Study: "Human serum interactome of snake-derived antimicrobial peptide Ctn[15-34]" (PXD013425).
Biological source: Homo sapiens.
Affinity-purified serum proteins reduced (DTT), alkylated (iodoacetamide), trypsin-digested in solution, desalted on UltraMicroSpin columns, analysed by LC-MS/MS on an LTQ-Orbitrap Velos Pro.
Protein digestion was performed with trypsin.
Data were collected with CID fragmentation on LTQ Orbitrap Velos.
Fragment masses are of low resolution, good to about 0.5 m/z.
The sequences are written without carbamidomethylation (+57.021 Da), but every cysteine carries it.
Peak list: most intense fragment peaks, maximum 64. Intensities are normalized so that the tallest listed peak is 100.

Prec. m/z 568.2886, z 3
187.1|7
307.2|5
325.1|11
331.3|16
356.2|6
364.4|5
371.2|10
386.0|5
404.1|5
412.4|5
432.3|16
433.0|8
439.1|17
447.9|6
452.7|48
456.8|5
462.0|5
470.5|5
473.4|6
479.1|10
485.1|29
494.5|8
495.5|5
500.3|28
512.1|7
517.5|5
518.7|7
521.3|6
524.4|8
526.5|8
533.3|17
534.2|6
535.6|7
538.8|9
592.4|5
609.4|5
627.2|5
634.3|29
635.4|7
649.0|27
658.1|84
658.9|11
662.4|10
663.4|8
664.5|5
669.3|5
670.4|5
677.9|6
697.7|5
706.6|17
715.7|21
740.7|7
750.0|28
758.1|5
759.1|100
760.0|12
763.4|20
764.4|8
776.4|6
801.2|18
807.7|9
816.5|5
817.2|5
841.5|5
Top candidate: ADSS(fo)PVKAGVETTTPSK
Chance of being right: 75%
Other contenders: ADS(fo)SPVKAGVETTTPSK (15%)
Same sequence; the site is what is uncertain.
Peak annotations, taking the likeliest candidate:
- y15^2, 759.1
- y13^2, 658.1
- y6, 634.3
- y15-18^2, 750.0
- y13-18^2, 649.0
- y14^2, 715.7
- y7, 763.4
- y5, 533.3
- y13^3, 439.1
- y14-18^2, 706.6
- y3, 331.3
- y4, 432.3
- b4-18, 371.2
- b11-18^2, 526.5
- y7 isotope, 764.4
- b2, 187.1
- y6 isotope, 635.4
- y5 isotope, 534.2
- y16^2, 816.5
- b9, 841.5
- y12^2, 609.4